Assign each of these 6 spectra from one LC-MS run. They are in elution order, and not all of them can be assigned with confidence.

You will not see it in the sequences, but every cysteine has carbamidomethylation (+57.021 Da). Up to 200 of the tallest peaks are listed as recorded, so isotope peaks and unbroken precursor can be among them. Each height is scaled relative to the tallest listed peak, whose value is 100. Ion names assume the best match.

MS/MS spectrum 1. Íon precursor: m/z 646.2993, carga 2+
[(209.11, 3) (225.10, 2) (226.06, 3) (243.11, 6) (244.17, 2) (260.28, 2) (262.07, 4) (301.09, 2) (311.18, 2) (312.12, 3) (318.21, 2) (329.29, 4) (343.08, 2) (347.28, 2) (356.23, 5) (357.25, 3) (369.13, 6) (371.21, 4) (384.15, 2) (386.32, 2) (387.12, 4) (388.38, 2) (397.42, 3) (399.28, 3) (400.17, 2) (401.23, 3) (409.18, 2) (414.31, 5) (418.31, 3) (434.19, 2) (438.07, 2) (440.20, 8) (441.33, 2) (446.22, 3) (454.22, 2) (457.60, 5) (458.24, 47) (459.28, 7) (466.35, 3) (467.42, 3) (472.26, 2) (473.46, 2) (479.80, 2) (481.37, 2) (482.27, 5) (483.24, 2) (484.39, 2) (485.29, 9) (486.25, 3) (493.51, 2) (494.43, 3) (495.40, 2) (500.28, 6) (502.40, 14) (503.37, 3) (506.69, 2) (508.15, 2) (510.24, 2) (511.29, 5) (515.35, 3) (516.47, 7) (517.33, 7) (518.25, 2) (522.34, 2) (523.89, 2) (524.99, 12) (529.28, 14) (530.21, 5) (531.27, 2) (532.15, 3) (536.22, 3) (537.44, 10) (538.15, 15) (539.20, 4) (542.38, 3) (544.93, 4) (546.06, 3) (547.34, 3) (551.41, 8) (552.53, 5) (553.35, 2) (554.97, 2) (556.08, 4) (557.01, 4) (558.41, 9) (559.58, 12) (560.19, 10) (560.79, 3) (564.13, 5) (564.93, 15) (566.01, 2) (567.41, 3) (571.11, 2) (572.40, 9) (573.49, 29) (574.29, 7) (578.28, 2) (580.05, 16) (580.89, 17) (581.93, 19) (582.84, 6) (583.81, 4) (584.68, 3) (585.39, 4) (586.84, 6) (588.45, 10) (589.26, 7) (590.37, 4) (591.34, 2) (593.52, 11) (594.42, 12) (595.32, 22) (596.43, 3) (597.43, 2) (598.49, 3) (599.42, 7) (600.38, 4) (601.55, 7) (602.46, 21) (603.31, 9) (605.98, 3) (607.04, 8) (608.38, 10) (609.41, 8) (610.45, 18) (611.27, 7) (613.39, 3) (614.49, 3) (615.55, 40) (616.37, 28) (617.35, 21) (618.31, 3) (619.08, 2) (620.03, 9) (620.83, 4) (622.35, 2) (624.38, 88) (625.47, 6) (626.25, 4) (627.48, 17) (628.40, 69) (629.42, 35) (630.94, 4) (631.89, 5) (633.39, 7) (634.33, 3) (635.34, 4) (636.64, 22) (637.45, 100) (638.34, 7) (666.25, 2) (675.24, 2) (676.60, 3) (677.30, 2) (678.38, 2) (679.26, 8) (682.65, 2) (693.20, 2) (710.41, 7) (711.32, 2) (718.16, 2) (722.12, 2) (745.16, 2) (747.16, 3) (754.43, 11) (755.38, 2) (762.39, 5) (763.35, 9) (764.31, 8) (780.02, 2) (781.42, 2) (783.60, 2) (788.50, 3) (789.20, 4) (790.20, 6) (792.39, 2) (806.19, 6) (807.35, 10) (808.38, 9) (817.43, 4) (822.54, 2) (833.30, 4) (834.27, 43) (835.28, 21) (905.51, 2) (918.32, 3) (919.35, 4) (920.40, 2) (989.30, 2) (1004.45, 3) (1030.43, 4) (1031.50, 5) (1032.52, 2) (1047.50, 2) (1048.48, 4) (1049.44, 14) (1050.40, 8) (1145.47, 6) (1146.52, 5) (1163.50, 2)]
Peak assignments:
m/z 262.07: y2 +DK
m/z 458.24: y4 +PV
m/z 529.28: y5 +A
m/z 754.43: y7 +PQ
m/z 1049.44: y9 +IE[Cation:Fe]
m/z 243.11: b2 +NK
m/z 356.23: b3 +I
m/z 538.15: b4 +E[Cation:Fe]
m/z 763.35: b6 +PQ
m/z 834.27: b7 +A
m/z 1030.43: b9 +PV
m/z 1145.47: b10 +D
m/z 511.29: y5-H2O
m/z 918.32: y8-H2O
m/z 225.10: b2-H2O
m/z 226.06: b2-NH3
m/z 637.45: p-H2O^2+
m/z 459.28: y4 iso1
m/z 530.21: y5 iso1
m/z 539.20: b4 iso1
m/z 755.38: y7 iso1
m/z 835.28: b7 iso1
m/z 1050.40: y9 iso1
m/z 1146.52: b10 iso1
Call: NKIEPQAPVDK with an iron(III) ion in place of three protons (+52.911 Da); the site is not settled
Confidence: very likely, 90%
Species: Mycobacterium tuberculosis
Measured neutral mass: 1290.584 Da

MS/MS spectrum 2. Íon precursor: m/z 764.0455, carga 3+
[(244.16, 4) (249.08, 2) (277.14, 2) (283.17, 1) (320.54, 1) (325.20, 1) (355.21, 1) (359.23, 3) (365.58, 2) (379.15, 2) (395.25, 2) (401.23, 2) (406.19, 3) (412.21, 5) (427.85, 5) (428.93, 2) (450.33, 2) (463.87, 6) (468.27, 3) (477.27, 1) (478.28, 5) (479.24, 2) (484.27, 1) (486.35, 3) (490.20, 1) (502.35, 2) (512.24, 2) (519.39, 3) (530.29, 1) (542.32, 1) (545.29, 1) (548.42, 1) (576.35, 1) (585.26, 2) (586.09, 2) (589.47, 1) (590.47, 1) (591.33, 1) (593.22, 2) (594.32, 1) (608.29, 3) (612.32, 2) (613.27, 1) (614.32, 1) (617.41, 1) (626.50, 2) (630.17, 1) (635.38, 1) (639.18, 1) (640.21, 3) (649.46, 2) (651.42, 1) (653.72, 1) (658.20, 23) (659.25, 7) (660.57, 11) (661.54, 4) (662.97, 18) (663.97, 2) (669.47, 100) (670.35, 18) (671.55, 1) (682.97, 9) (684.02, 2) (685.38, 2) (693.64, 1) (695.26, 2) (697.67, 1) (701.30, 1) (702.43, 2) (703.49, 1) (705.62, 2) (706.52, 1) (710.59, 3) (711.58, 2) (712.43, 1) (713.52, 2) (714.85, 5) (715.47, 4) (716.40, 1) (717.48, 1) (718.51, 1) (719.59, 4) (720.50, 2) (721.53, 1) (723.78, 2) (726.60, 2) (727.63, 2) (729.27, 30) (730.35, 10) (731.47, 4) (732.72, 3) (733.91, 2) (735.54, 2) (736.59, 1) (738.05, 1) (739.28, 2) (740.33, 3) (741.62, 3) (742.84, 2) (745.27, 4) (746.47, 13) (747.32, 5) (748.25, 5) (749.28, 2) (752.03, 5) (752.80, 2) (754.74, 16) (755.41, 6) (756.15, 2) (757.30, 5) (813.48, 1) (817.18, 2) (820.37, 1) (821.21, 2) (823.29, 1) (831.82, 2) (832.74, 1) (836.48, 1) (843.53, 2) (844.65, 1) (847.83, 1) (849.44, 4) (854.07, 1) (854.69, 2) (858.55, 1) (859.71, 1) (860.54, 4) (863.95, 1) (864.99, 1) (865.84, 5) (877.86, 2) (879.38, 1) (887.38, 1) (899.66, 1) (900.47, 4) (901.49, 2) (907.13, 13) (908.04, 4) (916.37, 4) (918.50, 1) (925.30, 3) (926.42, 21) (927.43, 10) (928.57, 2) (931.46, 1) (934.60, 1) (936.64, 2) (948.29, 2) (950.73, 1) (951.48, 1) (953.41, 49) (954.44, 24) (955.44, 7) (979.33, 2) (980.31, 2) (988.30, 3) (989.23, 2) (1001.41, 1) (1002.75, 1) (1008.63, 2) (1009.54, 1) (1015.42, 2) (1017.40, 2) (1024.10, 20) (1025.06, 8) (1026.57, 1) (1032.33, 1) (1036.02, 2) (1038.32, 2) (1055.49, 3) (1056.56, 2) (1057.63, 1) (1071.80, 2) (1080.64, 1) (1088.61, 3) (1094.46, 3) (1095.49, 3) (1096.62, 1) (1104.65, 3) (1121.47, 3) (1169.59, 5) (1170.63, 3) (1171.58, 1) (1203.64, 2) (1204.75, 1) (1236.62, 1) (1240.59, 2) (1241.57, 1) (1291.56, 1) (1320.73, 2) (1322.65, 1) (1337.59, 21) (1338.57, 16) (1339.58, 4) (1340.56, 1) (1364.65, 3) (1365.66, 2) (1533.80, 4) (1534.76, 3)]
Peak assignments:
m/z 244.16: y2 +PK
m/z 478.28: y4 +YA
m/z 593.22: y5 +D
m/z 730.35: y6 +H
m/z 926.42: y8 +PV
m/z 1055.49: y9 +E
m/z 1169.59: y10 +N
m/z 1240.59: y11 +A
m/z 1337.59: y12 +P
m/z 669.47: y12^2+
m/z 1533.80: y14 +PV
m/z 658.20: b6
m/z 757.30: b7 +V
m/z 953.41: b9 +PV
m/z 1121.47: b11 +PA
m/z 1364.65: b13 +NE
m/z 849.44: b16^2+ +PVH
m/z 907.13: b17^2+ +D
m/z 1024.10: b19^2+ +YA
m/z 640.21: b6-H2O
m/z 739.28: b7-H2O
m/z 729.27: a7
m/z 660.57: y12-H2O^2+ or y12-NH3^2+
m/z 682.97: b13^2+ or y19^3+
m/z 479.24: y4 iso1
m/z 659.25: b6 iso1
m/z 927.43: y8 iso1
m/z 954.44: b9 iso1
m/z 1056.56: y9 iso1
m/z 1170.63: y10 iso1
m/z 1241.57: y11 iso1
m/z 1338.57: y12 iso1
m/z 1365.66: b13 iso1
m/z 1534.76: y14 iso1
Call: M[Oxidation]D[Dehydrated]AITQVPVPANEPVHDYAPK
Confidence: toss-up, 45%
Also possible: M[Oxidation]DAIT[Dehydrated]QVPVPANEPVHDYAPK [toss-up, 40%]
Species: Mycobacterium tuberculosis
Measured neutral mass: 2289.115 Da

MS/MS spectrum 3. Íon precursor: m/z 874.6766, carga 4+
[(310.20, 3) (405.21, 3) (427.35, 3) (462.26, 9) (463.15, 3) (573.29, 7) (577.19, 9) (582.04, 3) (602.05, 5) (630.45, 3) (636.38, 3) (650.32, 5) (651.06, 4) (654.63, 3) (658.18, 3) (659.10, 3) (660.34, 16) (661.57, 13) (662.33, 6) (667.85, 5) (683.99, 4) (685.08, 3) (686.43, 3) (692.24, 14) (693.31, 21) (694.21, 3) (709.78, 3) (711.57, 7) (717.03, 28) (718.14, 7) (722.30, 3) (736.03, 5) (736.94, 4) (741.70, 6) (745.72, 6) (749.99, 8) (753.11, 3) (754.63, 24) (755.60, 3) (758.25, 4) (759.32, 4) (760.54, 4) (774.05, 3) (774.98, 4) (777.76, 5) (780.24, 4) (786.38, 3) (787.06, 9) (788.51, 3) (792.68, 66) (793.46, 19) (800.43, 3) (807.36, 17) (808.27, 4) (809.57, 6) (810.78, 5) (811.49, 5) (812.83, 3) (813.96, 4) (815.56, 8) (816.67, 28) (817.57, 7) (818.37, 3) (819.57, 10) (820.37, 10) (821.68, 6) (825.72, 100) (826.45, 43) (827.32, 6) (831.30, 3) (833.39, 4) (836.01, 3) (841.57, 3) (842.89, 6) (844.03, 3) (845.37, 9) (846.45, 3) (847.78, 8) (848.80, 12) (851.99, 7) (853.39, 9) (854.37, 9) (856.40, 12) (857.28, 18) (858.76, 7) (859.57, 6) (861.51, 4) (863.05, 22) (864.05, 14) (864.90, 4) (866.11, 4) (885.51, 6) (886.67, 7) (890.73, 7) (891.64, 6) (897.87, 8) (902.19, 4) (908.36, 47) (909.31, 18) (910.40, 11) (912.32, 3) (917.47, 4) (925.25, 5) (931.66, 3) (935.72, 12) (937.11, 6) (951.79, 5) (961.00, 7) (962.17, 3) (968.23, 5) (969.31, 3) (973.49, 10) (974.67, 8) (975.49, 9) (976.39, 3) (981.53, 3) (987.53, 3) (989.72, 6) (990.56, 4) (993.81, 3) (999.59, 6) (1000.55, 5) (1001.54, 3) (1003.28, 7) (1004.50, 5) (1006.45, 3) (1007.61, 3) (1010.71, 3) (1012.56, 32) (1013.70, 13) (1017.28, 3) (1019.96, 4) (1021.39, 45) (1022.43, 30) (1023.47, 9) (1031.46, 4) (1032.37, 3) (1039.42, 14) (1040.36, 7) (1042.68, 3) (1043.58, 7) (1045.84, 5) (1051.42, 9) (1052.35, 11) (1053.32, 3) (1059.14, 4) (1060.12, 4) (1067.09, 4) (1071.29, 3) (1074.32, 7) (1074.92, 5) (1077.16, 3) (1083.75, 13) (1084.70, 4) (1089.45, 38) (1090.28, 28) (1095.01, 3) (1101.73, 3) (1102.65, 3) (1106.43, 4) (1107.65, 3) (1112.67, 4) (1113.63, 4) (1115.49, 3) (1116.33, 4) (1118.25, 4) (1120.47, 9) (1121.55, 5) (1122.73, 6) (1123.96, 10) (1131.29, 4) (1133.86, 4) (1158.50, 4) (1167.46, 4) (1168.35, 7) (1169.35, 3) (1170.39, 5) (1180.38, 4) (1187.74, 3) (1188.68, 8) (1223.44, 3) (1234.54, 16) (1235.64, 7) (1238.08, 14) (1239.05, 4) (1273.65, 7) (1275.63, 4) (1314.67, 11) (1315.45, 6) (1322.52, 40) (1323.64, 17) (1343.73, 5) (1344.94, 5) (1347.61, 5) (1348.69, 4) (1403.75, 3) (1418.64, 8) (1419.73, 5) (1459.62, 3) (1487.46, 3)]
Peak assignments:
m/z 405.21: y3 +TER
m/z 462.26: y4 +G
m/z 577.19: y5 +D
m/z 692.24: y6 +D
m/z 807.36: y7 +D
m/z 908.36: y8 +T
m/z 1021.39: y9 +I
m/z 1120.47: y10 +V
m/z 1234.54: y11 +N
m/z 1347.61: y12 +L
m/z 1418.64: y13 +A
m/z 1089.45: y30^3+
m/z 573.29: b5
m/z 686.43: b6 +I
m/z 1043.58: b9 +ELD
m/z 1158.50: b10 +D
m/z 820.37: b15^2+
m/z 660.34: b18^3+ +N[Deamidated]SH
m/z 1039.42: b19^2+ +V
m/z 717.03: b20^3+ +A
m/z 1188.68: b22^2+ +LN
m/z 792.68: b22^3+
m/z 1238.08: b23^2+ +V
m/z 825.72: b23^3+
m/z 935.72: b26^3+ +ITD
m/z 1012.56: b28^3+ or y19^2+
m/z 463.15: y4 iso1
m/z 808.27: y7 iso1
m/z 909.31: y8 iso1
m/z 1022.43: y9 iso1
m/z 1121.55: y10 iso1
m/z 1235.64: y11 iso1
m/z 1348.69: y12 iso1
m/z 1419.73: y13 iso1
Call: TKLDDIELDDNAKPAN[Deamidated]SHVALNVITDDDGTER
Confidence: toss-up, 40%
Also possible: TKLDDIELDDN[Deamidated]AKPANSHVALNVITDDDGTER [long shot, 30%]; TKLDDIELDDNAKPANSHVALNVITDDDGTER isolated at M+1 [long shot, 20%]
Species: Mycobacterium tuberculosis
Measured neutral mass: 3494.677 Da

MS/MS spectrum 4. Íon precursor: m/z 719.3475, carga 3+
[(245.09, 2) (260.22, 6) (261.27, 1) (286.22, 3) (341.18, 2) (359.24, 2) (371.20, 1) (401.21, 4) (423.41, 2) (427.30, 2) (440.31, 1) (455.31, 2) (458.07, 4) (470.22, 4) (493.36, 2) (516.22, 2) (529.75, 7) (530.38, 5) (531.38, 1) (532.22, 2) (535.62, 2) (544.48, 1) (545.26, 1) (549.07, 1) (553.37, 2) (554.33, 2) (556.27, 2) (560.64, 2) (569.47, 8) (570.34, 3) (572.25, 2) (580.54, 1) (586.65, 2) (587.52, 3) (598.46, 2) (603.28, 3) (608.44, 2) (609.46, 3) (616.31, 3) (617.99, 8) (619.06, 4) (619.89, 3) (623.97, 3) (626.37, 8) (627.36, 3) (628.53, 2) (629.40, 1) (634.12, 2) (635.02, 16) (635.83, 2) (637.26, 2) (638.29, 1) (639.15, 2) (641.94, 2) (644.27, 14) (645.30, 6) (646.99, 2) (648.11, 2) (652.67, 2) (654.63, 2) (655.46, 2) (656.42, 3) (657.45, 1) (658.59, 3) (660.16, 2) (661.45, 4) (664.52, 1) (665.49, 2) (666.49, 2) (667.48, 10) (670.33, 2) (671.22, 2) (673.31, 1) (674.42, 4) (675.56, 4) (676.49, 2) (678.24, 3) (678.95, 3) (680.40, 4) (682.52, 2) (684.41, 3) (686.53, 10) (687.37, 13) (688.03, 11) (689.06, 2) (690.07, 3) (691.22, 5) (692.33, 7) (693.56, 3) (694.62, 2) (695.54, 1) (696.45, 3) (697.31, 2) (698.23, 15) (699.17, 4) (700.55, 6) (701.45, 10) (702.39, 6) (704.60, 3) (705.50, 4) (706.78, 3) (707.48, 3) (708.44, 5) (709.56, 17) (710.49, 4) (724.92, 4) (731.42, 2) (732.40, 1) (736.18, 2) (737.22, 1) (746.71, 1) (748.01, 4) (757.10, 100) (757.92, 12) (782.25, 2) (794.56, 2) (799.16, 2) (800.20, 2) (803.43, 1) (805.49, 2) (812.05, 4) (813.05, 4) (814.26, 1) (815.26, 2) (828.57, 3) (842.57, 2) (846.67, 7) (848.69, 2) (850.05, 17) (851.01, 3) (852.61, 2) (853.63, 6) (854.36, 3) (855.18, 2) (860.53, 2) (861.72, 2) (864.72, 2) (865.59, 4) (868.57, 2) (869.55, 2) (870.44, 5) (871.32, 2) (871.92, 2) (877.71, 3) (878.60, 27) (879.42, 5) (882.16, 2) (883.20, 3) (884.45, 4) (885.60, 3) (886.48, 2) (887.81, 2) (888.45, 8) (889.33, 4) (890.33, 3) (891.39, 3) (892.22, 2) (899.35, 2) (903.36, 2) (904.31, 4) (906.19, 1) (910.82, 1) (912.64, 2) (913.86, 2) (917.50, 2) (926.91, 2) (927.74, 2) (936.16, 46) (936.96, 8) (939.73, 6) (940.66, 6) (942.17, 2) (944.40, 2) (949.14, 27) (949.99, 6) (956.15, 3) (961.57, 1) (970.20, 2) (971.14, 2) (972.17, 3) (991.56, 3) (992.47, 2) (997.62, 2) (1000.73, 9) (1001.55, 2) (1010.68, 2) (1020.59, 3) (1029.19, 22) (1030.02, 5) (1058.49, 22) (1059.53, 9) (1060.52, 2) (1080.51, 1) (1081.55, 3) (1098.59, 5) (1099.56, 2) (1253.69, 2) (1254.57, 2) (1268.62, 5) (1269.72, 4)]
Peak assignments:
m/z 260.22: y2 +LK
m/z 731.42: y6
m/z 1058.49: y9 +PDD
m/z 1268.62: y11 +PL
m/z 635.02: y11^2+
m/z 757.10: y13^2+ +PM[Oxidation]
m/z 850.05: y14^2+ +W
m/z 878.60: y15^2+ +G
m/z 936.16: y16^2+ +N[Deamidated]
m/z 1000.73: y17^2+ +E
m/z 667.48: y17^3+
m/z 1029.19: y18^2+ +G
m/z 686.53: y18^3+
m/z 286.22: b3 +VGE
m/z 401.21: b4 +N[Deamidated]
m/z 458.07: b5 +G
m/z 644.27: b6 +W
m/z 888.45: b8 +PM[Oxidation]
m/z 1098.59: b10 +PL
m/z 949.14: b17^2+
m/z 645.30: b6 iso1
m/z 732.40: y6 iso1
m/z 889.33: b8 iso1
m/z 1059.53: y9 iso1
m/z 1099.56: b10 iso1
m/z 1269.72: y11 iso1
Call: VGEN[Deamidated]GWPM[Oxidation]PLPDDLKDDLK
Confidence: near certain, 99%
Modifications: deamidation on N4 and oxidation on M8
Theoretical neutral mass: 2155.0143 Da
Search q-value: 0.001
Species: Mycobacterium tuberculosis
Measured neutral mass: 2155.021 Da

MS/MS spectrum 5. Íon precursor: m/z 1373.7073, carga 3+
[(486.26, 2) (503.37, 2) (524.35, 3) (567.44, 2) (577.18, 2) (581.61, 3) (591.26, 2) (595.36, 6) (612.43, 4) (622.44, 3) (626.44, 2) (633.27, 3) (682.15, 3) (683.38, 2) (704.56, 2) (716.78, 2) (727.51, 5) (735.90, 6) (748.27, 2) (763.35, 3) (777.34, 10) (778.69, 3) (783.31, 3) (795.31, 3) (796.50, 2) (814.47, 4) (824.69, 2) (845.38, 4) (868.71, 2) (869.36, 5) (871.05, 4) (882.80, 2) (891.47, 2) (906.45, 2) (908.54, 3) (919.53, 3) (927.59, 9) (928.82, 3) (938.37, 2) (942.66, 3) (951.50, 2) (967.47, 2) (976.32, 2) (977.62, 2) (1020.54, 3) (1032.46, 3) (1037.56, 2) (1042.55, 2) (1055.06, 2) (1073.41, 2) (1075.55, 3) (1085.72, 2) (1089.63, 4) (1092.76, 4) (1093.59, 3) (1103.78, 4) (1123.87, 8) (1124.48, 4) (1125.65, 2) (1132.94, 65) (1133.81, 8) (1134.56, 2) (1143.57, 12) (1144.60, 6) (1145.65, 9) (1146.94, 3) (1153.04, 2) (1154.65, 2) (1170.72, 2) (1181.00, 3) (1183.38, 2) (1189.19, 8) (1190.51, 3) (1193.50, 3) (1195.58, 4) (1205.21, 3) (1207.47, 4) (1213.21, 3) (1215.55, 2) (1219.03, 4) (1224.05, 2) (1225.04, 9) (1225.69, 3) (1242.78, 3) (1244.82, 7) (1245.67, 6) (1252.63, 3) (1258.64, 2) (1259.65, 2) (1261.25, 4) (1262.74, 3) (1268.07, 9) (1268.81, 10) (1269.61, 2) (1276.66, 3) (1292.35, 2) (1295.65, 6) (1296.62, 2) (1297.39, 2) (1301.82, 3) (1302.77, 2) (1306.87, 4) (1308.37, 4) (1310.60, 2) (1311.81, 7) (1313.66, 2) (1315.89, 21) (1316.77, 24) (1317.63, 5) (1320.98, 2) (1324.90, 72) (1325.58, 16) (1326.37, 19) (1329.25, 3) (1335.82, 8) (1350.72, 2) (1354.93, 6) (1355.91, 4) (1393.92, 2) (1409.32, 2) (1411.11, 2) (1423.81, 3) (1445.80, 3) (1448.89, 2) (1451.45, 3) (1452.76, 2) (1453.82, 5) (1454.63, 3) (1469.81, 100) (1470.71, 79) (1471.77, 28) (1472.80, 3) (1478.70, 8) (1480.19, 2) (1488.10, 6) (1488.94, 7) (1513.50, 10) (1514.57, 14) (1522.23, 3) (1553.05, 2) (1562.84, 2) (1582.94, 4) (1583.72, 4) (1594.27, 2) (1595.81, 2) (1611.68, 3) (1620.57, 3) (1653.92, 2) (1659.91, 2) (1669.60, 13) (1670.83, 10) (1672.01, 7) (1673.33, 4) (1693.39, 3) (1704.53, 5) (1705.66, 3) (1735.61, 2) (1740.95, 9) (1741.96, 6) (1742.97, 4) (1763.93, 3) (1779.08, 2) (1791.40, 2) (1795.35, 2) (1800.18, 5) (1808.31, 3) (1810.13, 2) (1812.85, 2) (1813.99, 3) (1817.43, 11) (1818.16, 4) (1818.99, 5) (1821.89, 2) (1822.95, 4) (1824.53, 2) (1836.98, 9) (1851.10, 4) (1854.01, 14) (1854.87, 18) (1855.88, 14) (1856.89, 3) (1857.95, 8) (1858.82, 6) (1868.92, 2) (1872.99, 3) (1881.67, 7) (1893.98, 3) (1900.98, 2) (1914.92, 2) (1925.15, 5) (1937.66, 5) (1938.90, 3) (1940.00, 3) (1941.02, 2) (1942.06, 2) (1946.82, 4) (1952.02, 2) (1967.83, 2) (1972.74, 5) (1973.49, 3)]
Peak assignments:
m/z 1143.57: y10
m/z 1470.71: y13 +PQ[Deamidated]T
m/z 1583.72: y14 +I
m/z 1670.83: y15 +S
m/z 1812.85: y17 +AA
m/z 1132.94: y21^2+
m/z 1335.82: y24^2+ +YEL
m/z 1513.50: y27^2+ +KDL
m/z 1669.60: y30^2+ +PVD
m/z 1817.43: y33^2+ +PQA
m/z 1740.95: b15
m/z 1854.01: b16 +L
m/z 927.59: b16^2+
m/z 1225.04: b22^2+
m/z 1268.07: b23^2+ +S
m/z 1324.90: b24^2+ +I
m/z 1836.98: b16-NH3
m/z 1315.89: b24-H2O^2+
m/z 1144.60: y10 iso1
m/z 1471.77: y13 iso1
m/z 1672.01: y15 iso1
m/z 1813.99: y17 iso1
m/z 1854.87: b16 iso1
Call: NKIEPQAPVDKDLYELPPEEAASIPQ[Deamidated]TPTQLSDVIDR isolated at M+1
Confidence: toss-up, 55%
Also possible: NKIEPQAPVDKDLYELPPEEAASIPQTPTQ[Deamidated]LSDVIDR isolated at M+1 [long shot, 25%]; NKIEPQAPVDKDLYELPPEEAASIPQTPTQLSDVIDR isolated at M+2 [long shot, 10%]
Species: Mycobacterium tuberculosis
Measured neutral mass: 4118.100 Da (M+1 peak)

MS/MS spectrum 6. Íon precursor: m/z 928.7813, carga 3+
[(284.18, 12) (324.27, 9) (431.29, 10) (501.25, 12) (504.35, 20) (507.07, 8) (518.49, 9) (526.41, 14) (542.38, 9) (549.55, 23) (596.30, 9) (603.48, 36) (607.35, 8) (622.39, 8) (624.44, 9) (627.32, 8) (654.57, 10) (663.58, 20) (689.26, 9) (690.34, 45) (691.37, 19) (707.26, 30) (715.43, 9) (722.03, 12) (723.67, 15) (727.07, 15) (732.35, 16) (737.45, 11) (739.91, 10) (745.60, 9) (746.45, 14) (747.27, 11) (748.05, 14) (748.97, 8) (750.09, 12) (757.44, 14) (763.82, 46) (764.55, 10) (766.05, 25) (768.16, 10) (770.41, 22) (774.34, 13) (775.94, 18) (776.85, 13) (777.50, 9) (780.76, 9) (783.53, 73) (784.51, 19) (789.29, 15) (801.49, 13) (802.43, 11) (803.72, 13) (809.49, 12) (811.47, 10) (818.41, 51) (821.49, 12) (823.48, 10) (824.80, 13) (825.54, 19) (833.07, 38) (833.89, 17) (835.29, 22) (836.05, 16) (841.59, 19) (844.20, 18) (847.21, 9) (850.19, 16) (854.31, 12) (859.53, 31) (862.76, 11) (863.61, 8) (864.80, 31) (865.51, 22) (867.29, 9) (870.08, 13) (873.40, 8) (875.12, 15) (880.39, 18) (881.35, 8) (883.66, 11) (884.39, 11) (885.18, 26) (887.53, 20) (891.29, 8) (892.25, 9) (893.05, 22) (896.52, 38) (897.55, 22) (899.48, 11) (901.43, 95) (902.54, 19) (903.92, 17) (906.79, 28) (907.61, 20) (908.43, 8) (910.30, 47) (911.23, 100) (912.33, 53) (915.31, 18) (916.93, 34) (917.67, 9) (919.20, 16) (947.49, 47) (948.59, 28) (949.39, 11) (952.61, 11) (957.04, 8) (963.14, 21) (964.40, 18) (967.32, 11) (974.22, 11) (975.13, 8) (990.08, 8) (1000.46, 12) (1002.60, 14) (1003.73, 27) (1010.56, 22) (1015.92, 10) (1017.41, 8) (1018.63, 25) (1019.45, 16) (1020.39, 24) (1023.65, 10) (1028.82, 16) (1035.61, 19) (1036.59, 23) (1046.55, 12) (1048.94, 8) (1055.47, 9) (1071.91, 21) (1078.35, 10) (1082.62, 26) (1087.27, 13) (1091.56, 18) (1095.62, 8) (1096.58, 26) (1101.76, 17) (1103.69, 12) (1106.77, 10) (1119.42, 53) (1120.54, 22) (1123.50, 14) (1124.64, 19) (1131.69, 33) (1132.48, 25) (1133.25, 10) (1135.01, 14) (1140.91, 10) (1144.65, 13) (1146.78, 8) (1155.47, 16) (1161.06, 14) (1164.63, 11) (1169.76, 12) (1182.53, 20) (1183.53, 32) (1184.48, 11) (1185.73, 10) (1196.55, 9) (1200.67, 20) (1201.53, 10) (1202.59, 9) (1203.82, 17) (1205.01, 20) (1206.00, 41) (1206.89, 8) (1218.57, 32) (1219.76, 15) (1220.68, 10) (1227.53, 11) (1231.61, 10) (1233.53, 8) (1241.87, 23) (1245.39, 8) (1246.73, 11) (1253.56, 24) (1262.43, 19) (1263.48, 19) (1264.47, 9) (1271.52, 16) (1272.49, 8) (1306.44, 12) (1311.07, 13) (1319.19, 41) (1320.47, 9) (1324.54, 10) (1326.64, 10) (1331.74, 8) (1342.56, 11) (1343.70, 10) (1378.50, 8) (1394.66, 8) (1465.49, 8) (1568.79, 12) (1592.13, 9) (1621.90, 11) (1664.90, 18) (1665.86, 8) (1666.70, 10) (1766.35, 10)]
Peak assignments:
m/z 603.48: y5
m/z 690.34: y6 +S
m/z 818.41: y7 +Q
m/z 947.49: y8 +E
m/z 1119.42: y10 +TA
m/z 1218.57: y11 +V
m/z 1331.74: y12 +L
m/z 766.05: y14^2+ +AQ
m/z 801.49: y15^2+ +A
m/z 875.12: y16^2+ +F
m/z 1010.56: y19^2+ +AEA
m/z 1241.87: y23^2+
m/z 835.29: b8
m/z 964.40: b9 +E
m/z 1182.53: b11 +AF
m/z 1253.56: b12 +A
m/z 1324.54: b13 +A
m/z 783.53: b15^2+ +QL
m/z 833.07: b16^2+ +V
m/z 1205.01: b23^2+
m/z 1319.19: b25^2+ +DL
m/z 1000.46: y9-H2O
m/z 1017.41: b10-H2O
m/z 1131.69: b22-H2O^2+
m/z 910.30: y17^2+ or b18-H2O^2+
m/z 691.37: y6 iso1
m/z 948.59: y8 iso1
m/z 1120.54: y10 iso1
m/z 1219.76: y11 iso1
Call: ATEYNNAAEAFAAQLVTAEQSVEDLK isolated at M+1
Confidence: very likely, 90%
Modifications: none
Theoretical neutral mass: 2782.3297 Da
Species: Mycobacterium tuberculosis
Measured neutral mass: 2783.322 Da (M+1 peak)

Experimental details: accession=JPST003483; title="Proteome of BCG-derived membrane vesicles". Sample source (organism): Mycobacterium tuberculosis variant bovis BCG. The sample: strain: BCG; material: membrane vesicles; extract: SDS-PAGE in-gel tryptic digest. The protease used was trypsin. The mass spectrometer used for acquisition was LTQ Orbitrap Velos Pro. Fragment tolerance: 0.5 m/z.